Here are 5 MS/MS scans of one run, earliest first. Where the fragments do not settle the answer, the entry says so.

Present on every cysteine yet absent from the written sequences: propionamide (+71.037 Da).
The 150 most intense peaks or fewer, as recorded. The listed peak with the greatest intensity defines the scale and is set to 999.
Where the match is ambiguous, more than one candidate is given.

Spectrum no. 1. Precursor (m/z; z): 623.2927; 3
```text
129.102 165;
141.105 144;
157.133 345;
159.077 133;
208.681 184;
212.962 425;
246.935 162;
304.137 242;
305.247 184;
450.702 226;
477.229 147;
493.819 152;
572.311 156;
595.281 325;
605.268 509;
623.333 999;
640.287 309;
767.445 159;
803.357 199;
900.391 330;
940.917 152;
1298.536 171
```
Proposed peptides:
* ALEQKPDDAPYYCQR (good)
Molecular formula: C81H122N22O27S | Theoretical neutral mass: 1866.8570 Da | From protein: Protein SGT1 homolog (SUGT1, Q2KIK0) | Species: Bos taurus
Interpreted peaks: 477.229 -> y3, 640.287 -> y4, 803.357 -> y5, 900.391 -> y6, 450.702 -> y6^2, 1298.536 -> y10, 157.133 -> a2

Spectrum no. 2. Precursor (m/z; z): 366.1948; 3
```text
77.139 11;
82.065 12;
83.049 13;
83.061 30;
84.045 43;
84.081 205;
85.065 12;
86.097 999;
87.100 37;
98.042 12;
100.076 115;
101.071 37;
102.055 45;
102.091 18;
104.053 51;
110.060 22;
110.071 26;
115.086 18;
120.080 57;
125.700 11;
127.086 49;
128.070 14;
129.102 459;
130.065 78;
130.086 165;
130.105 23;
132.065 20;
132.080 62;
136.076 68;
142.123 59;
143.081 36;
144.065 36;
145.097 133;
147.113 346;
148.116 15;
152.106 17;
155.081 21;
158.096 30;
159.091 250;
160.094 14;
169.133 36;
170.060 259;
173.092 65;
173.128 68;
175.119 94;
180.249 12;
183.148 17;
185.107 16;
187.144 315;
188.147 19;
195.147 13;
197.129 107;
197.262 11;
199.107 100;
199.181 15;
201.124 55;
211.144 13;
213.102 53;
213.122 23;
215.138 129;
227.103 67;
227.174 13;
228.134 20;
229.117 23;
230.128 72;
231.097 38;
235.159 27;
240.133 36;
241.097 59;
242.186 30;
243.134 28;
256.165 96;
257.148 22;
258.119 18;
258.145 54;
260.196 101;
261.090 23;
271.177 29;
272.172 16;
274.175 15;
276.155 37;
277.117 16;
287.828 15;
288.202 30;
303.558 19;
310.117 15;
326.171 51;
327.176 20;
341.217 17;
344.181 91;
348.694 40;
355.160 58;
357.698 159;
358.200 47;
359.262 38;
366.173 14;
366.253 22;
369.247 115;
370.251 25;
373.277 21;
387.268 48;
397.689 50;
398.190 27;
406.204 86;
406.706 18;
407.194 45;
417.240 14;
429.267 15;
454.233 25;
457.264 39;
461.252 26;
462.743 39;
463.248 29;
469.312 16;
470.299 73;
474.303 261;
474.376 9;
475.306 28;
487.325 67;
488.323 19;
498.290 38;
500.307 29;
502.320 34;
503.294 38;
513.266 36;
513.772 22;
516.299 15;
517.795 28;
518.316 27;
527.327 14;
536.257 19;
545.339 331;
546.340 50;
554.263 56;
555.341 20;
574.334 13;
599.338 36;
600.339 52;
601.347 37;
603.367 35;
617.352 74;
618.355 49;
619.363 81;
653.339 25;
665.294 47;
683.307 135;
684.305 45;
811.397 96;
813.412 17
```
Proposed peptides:
* ATLKEFMEK (firm)
Molecular formula: C49H81N11O15S | Theoretical neutral mass: 1095.5634 Da | From protein: Serine hydroxymethyltransferase, cytosolic (SHMT1, Q5E9P9) | Species: Bos taurus
Interpreted peaks: 147.113 -> y1, 276.155 -> y2, 407.194 -> y3, 554.263 -> y4, 683.307 -> y5, 811.397 -> y6, 406.204 -> y6^2, 462.743 -> y7^2, 513.266 -> y8^2, 173.092 -> b2, 129.102 -> y1-H2O, 130.086 -> y1-NH3, 258.145 -> y2-H2O, 130.065 -> y2-NH3^2, 536.257 -> y4-H2O, 665.294 -> y5-H2O, 397.689 -> y6-NH3^2, 454.233 -> y7-NH3^2, 155.081 -> b2-H2O, 145.097 -> a2, 84.045 -> Imm-E-H2O, 84.081 -> Imm-K-NH3, 86.097 -> Imm-L/I, 102.055 -> Imm-E, 104.053 -> Imm-M, 120.080 -> Imm-F, 87.100 -> Imm-L/I 13C, 130.105 -> y1-H2O 13C, 148.116 -> y1 13C, 398.190 -> y6-NH3^2 13C, 406.706 -> y6^2 13C, 463.248 -> y7^2 13C, 513.772 -> y8^2 13C, 684.305 -> y5 13C

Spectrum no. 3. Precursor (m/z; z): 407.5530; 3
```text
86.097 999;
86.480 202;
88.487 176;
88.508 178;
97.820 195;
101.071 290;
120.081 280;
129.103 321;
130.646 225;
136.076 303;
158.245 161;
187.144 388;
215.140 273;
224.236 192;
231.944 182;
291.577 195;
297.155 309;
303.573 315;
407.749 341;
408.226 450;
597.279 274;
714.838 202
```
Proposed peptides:
* LTPAQLQFM[Oxidation]R (tentative)
Interpreted peaks: 597.279 -> y4, 215.140 -> b2, 187.144 -> a2, 297.155 -> internal PAQ, 86.097 -> Imm-L/I, 101.071 -> Imm-Q, 120.081 -> Imm-F

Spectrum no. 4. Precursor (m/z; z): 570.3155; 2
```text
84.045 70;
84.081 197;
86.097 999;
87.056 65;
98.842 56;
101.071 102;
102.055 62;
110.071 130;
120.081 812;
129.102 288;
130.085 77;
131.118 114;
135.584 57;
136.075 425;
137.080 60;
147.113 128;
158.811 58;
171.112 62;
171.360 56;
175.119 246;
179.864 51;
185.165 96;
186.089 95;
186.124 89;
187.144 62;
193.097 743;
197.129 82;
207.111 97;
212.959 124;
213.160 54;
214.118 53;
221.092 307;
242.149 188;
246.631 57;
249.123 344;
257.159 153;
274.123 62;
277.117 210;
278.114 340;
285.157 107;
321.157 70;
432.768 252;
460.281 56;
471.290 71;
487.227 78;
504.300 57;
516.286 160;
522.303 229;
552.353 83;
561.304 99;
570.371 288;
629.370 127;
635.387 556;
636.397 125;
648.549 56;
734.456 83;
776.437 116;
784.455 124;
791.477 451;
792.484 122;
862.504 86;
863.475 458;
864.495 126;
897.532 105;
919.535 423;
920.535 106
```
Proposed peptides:
* GYGAGVITVFR (firm)
Molecular formula: C53H82N14O14 | Theoretical neutral mass: 1138.6135 Da | From protein: ADP-ribosylhydrolase ARH3 (ADPRS, Q3SYV9) | Species: Bos taurus
Interpreted peaks: 175.119 -> y1, 522.303 -> y4, 635.387 -> y5, 734.456 -> y6, 791.477 -> y7, 919.535 -> y9, 221.092 -> b2, 278.114 -> b3, 487.227 -> b6-H2O, 193.097 -> a2, 561.304 -> precursor-H2O^2, 185.165 -> internal VI-CO, 213.160 -> internal VI, 285.157 -> internal GAGV, 86.097 -> Imm-L/I, 120.081 -> Imm-F, 136.075 -> Imm-Y, 137.080 -> Imm-Y 13C, 792.484 -> y7 13C, 920.535 -> y9 13C

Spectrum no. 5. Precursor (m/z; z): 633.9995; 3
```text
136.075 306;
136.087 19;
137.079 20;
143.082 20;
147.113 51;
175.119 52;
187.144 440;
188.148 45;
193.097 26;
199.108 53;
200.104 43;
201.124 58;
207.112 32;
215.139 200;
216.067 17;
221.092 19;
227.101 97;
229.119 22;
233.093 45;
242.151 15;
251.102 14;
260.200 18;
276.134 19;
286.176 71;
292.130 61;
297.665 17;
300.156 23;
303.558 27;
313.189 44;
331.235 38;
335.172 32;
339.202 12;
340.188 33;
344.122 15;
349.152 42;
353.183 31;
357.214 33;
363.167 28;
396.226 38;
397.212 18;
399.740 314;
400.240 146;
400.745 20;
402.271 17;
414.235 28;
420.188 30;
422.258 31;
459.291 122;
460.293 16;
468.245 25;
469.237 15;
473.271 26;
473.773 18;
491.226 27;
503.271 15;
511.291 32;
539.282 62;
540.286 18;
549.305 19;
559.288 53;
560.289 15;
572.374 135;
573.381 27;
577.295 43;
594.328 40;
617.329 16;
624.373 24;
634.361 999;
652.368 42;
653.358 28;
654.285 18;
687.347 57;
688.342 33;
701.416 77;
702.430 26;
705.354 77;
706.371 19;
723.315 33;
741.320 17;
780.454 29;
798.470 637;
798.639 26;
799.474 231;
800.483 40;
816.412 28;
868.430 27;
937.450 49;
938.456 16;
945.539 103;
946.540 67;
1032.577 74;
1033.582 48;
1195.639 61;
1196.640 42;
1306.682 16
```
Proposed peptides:
* TLAAGYQYSFPELGAALK (firm)
Molecular formula: C89H134N20O26 | Theoretical neutral mass: 1898.9778 Da | From protein: Short chain dehydrogenase/reductase family 39U member 1 (SDR39U1, F1MK41) | Species: Bos taurus
Interpreted peaks: 147.113 -> y1, 260.200 -> y2, 331.235 -> y3, 402.271 -> y4, 459.291 -> y5, 572.374 -> y6, 701.416 -> y7, 798.470 -> y8, 399.740 -> y8^2, 945.539 -> y9, 473.271 -> y9^2, 1032.577 -> y10, 1195.639 -> y11, 215.139 -> b2, 286.176 -> b3, 357.214 -> b4, 414.235 -> b5, 577.295 -> b6, 705.354 -> b7, 868.430 -> b8, 780.454 -> y8-H2O, 1306.682 -> y12-NH3, 339.202 -> b4-H2O, 396.226 -> b5-H2O, 559.288 -> b6-H2O, 687.347 -> b7-H2O, 937.450 -> b9-H2O, 187.144 -> a2, 549.305 -> a6, 143.082 -> internal AA, 193.097 -> internal GY-CO, 199.108 -> internal PE-CO, 200.104 -> internal AAG, 221.092 -> internal GY, 227.101 -> internal PE, 233.093 -> internal YS-H2O, 242.151 -> internal LGA, 251.102 -> internal YS, 292.130 -> internal YQ, 300.156 -> internal ELG, 313.189 -> internal LAAG, 340.188 -> internal PEL, 349.152 -> internal GYQ, 363.167 -> internal AAGY, 420.188 -> internal AGYQ, 468.245 -> internal PELGA, 539.282 -> internal PELGAA, 136.075 -> Imm-Y, 137.079 -> Imm-Y 13C, 188.148 -> a2 13C, 400.240 -> y8^2 13C, 400.745 -> y8^2 13C2, 460.293 -> y5 13C, 473.773 -> y9^2 13C, 540.286 -> internal PELGAA 13C, 560.289 -> b6-H2O 13C, 573.381 -> y6 13C, 799.474 -> y8 13C, 800.483 -> y8 13C2, 938.456 -> b9-H2O 13C, 946.540 -> y9 13C, 1033.582 -> y10 13C, 1196.640 -> y11 13C

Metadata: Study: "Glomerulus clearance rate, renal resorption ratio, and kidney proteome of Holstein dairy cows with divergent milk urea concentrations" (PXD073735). Taxon: Bos taurus. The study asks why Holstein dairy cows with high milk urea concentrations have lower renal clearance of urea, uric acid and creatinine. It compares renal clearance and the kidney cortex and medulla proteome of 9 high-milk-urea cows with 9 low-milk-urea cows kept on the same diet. Sample conditions: strain: German Holstein; material: kidney cortex and medulla; medium: total mixed ration, 15% crude protein. Proteins were digested with trypsin. For these measurements the instrument was Q Exactive HF.